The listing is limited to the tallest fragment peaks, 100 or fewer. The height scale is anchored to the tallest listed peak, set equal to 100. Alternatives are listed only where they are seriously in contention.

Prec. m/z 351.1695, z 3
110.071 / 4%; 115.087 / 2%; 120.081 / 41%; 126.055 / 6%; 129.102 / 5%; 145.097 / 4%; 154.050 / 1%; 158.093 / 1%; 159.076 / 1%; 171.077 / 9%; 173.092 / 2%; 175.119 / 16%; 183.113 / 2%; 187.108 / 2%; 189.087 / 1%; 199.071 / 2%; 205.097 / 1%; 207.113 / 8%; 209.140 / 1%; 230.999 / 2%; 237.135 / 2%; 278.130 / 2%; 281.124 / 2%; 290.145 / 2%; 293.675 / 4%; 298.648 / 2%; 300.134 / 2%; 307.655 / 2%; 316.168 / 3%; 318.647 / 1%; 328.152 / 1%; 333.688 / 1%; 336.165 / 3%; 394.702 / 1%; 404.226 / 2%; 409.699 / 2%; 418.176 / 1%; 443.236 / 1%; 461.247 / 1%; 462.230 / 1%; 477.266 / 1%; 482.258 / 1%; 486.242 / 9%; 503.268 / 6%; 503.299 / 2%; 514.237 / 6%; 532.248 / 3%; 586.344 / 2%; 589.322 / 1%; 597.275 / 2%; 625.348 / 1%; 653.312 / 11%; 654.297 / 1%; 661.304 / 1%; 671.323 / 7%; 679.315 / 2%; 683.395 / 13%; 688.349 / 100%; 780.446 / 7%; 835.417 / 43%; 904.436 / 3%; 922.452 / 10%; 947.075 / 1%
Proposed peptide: ESFGQGRDR
Match confidence: 0.99
Also possible: none
Modified residues: none
Bonds covered: 7 of 8
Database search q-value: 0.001
Source protein: TBC domain-containing protein kinase-like protein (TBCK, Q8TEA7)
Residues: 364-372
Organism: Homo sapiens
Order not fixed by the main ion series: G6-R7
Fragment assignments: immonium F = 120.08, y1-NH3 = 158.09, y1 = 175.12, a2 = 189.09, b2-H2O = 199.07, internal FG = 205.10, y2 = 290.15, y5-NH3++ = 307.66, y5++ = 316.17, y6-NH3++ = 336.17, y7-NH3++ = 409.70, y4-NH3 = 486.24, y4 = 503.27, y6-NH3 = 671.32, y6 = 688.35, y7 = 835.42, y8-H2O = 904.44, y8 = 922.45

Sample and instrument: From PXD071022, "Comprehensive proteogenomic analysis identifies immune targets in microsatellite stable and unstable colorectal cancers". Biological source: Homo sapiens. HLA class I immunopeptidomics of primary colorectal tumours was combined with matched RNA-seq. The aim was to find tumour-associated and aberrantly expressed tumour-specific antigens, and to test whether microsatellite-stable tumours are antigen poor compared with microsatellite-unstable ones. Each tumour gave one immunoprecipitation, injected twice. Recorded for this sample: material: primary tumor tissue (colon); clinical group: colorectal adenocarcinoma; extract: HLA class I peptides (W6/32 immunoprecipitation). Peptides analyzed as is, no protease digest. Instrument: Orbitrap Ascend.